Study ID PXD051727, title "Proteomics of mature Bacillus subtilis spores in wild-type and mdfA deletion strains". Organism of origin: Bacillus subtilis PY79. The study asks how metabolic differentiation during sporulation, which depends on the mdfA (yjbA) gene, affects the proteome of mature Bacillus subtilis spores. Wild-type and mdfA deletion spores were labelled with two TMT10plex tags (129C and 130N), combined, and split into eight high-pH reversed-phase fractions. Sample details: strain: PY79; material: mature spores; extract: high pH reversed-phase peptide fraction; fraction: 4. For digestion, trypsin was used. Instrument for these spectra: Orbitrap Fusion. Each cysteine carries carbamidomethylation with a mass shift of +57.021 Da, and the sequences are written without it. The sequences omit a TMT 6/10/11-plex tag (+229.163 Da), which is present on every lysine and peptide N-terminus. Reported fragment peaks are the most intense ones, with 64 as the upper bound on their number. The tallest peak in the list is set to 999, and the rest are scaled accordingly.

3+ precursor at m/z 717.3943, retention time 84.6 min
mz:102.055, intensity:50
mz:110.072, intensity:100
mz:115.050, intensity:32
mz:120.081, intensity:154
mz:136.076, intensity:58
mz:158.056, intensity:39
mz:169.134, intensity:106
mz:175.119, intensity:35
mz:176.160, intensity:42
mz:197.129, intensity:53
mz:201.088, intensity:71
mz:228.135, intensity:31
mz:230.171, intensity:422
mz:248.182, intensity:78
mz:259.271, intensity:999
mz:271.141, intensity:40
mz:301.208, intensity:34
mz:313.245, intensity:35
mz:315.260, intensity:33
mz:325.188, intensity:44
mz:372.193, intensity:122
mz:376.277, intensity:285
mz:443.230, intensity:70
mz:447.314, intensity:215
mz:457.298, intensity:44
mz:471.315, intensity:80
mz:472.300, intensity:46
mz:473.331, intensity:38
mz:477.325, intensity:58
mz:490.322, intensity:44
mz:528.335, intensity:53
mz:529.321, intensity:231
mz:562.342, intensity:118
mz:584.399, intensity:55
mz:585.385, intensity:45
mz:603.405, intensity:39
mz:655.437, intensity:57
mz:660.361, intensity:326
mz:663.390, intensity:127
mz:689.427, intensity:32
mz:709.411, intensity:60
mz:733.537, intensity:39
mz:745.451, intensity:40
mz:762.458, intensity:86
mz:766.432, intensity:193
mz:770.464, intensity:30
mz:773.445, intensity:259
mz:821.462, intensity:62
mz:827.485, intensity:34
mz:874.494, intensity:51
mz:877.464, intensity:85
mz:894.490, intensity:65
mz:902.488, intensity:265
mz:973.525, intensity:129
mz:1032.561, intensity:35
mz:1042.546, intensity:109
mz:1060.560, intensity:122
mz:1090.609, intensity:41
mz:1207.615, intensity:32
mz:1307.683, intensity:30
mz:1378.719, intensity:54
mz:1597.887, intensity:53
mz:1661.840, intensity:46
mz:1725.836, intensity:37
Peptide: ALDMLEASPVQGFDAK, probability 90%
Modifications: only the fixed ones | Precursor error: +5.4 ppm | Intensity explained: 55% | Cleavages seen: 13 of 15 | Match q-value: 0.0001 | Order not fixed by the main ion series: L2-D3, P9-V10
Peak labels: 230.17 (cleaved tag); 660.36 (b_4+); 376.28 (y_1+); 902.49 (b_6+); 773.45 (b_5+); 529.32 (b_3+); 447.31 (y_2+); 766.43 (y_5+); 120.08 (imm(F)); 973.53 (b_7+); 1060.56 (b_8+); 562.34 (y_3+); 1042.55 (b_8-H2O+); 169.13 (internal-PV-CO); 877.46 (y_6-NH3+); 201.09 (internal-EA); 894.49 (y_6+); 709.41 (y_4+); 197.13 (internal-PV); 874.49 (a_6+); 102.06 (imm(E)); 325.19 (internal-PVQ); 1090.61 (y_8+); 745.45 (a_5+); 1032.56 (a_8+); 301.21 (b_1+); 228.14 (internal-VQ)